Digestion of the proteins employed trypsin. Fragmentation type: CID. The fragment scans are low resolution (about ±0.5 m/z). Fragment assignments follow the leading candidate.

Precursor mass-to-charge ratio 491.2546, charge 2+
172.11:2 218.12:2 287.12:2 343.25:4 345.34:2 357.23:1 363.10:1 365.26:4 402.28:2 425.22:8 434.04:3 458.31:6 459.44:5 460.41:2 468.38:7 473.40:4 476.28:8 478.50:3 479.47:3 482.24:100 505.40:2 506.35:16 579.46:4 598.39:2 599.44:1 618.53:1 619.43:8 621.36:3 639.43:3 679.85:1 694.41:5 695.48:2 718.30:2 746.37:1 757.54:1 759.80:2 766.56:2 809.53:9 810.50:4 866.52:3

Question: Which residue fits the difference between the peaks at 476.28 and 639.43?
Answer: With a residue mass of 163.06, tyrosine (Y) matches the gap of 163.15.

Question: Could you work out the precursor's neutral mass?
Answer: The neutral mass is 980.495 Da, from (m/z − 1.00728) × 2.

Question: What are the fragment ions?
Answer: 343.25 (y(3)), 506.35 (y(4)), 619.43 (y(5)), 766.56 (y(6)), 476.28 (b(5)), 639.43 (b(6)), 345.34 (b(4)-H2O), 458.31 (b(5)-H2O), 621.36 (b(6)-H2O), 482.24 (precursor-H2O++)

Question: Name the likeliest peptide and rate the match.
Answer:
#1 GGTFLYSAR(+10): 0.99

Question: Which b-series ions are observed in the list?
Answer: b5 and b6.

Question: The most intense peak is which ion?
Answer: The peak at m/z 482.24 is the ion precursor-H2O++, which here means the whole peptide after loss of water.

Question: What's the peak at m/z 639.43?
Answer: Peak m/z 639.43 -> b(6): the first 6 residues (GGTFLY), charge 1+.

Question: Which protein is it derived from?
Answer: ATP-dependent 6-phosphofructokinase (pfkA, A6QHN3), residues 64 to 72.